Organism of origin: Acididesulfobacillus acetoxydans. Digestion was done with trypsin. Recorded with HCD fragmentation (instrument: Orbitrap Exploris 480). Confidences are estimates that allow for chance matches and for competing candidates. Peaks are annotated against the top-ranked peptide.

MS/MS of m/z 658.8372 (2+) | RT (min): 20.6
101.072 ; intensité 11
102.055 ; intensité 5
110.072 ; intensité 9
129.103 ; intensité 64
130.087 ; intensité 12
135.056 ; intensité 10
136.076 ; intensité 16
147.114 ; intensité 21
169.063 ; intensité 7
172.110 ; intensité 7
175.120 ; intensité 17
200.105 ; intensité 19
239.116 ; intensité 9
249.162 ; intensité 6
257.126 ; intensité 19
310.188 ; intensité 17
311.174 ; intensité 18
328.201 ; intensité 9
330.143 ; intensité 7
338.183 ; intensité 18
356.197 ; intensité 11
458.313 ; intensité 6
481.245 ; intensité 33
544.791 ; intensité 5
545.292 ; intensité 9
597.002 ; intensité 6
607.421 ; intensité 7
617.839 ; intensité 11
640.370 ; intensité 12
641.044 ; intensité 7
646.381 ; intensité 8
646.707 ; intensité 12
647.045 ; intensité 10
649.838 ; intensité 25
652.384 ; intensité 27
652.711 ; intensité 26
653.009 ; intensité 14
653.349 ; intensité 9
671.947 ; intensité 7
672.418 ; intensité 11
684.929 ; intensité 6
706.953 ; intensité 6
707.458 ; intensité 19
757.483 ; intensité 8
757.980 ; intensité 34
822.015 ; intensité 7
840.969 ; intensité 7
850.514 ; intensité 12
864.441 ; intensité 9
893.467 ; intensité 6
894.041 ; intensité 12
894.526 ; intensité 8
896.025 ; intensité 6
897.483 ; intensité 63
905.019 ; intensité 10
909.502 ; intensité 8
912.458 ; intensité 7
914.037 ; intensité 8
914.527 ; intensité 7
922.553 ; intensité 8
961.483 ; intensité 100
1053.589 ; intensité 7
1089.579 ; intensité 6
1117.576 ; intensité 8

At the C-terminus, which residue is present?
Arginine [R].

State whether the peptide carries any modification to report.
Yes, namely oxidation on M8.

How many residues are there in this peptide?
A total of 13 residues.

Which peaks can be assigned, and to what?
y9 (961.483); y9-CH4SO (897.483); y9 2+ (481.245); precursor-H2O 2+ (649.838); b2 (200.105); b3 (257.126); b4-H2O (338.183); y1 (175.120); a1 (101.072); b4 (356.197); y3-NH3 (328.201); b3-H2O (239.116); y11 (1117.576); a2 (172.110); y4 (458.313)

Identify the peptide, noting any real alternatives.
QAGVPSGM[Oxidation]DLLGR, 0.99

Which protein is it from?
Histidine--tRNA ligase (hisS, A0A8S0WYW9), residues 351 to 363.

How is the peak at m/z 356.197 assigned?
m/z 356.197 is b4: the first 4 residues (QAGV), charge 1+.